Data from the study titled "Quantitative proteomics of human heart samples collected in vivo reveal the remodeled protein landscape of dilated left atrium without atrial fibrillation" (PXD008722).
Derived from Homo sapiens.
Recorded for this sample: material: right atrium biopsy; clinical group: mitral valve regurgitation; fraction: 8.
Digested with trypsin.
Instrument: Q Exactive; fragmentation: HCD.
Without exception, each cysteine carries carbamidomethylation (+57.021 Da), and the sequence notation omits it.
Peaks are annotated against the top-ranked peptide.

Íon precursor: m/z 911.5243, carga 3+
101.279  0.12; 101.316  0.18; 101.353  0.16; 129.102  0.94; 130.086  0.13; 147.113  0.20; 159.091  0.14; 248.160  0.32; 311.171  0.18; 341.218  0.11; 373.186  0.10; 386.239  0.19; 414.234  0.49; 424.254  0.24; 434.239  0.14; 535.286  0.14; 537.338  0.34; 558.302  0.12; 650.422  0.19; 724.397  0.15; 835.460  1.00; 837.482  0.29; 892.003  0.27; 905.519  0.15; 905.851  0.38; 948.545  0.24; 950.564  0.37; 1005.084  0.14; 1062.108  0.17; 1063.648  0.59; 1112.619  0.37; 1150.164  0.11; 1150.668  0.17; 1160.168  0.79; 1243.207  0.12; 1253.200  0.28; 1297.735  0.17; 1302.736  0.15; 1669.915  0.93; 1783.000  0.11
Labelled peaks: 129.102 = y1-H2O, 130.086 = y1-NH3, 147.113 = y1, 159.091 = imm. W, 248.160 = y2, 311.171 = int PVN, 341.218 = int NLL, 373.186 = int PFQ, 386.239 = a4, 414.234 = b4, 424.254 = int PVNL, 434.239 = y3, 535.286 = y4, 537.338 = int PVNLL, 558.302 = int PFQGK, 650.422 = int PVNLLI, 724.397 = b7, 835.460 = y14++, 837.482 = b8, 892.003 = y15++, 905.519 = p-H2O+++, 905.851 = p-NH3+++, 948.545 = y16++, 950.564 = b9, 1005.084 = y17++, 1062.108 = y18++, 1063.648 = b10, 1112.619 = y9, 1150.164 = b21++, 1150.668 = b21++ 13C, 1160.168 = y20++, 1243.207 = b22++, 1253.200 = y22++, 1297.735 = y11, 1302.736 = y23++, 1669.915 = y14, 1783.000 = y15
First choice: KVGEPVNLLIPFQGKPRPQVTWTK, confident
PTMs: none
Elemental formula: C128H206N34O32
Theoretical neutral mass: 2731.5537 Da
Explained intensity: 96%
Cleavages seen: 14 of 23
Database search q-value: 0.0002